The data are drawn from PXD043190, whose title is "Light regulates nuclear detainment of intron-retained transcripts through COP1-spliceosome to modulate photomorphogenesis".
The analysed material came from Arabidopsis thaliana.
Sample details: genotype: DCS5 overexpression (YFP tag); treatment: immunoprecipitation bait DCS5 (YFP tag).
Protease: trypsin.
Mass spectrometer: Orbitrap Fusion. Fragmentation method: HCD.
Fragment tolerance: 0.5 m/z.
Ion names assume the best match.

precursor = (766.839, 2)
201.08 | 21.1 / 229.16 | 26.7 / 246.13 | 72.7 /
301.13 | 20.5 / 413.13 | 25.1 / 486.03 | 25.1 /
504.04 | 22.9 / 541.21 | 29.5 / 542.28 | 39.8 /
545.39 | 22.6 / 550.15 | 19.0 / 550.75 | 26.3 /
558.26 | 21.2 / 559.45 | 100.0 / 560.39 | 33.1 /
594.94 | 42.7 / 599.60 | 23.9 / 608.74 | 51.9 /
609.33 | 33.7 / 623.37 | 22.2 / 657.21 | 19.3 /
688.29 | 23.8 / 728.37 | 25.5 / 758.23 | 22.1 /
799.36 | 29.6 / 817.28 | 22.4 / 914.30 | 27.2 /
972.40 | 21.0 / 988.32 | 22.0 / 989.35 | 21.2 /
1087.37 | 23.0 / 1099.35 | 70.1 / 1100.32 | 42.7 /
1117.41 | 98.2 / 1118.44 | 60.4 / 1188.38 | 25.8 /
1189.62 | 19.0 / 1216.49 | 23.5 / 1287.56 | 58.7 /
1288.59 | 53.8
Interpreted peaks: y2+ = 246.13, y11++ = 609.33, b2+ = 201.08, b6+ = 688.29, b7+ = 817.28, b10+ = 1117.41, b10++ = 559.45, b11+ = 1216.49, b11++ = 608.74, b12+ = 1287.56, y2-NH3+ = 229.16, b4-H2O+ = 413.13, b7-H2O+ = 799.36, b8-H2O+ = 914.30, b9-NH3+ = 972.40, b10-H2O+ = 1099.35, b10-H2O+ isotope = 1100.32, b10+ isotope = 1118.44, b12+ isotope = 1288.59
Leading candidate: EADDEKEDGQVAIN - high
Modifications: none; Formula: C61H97N17O29; Share of listed intensity explained: 62%; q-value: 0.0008; Order taken from the database: E1-A2, D4-K6, D8-Q10, I13-N14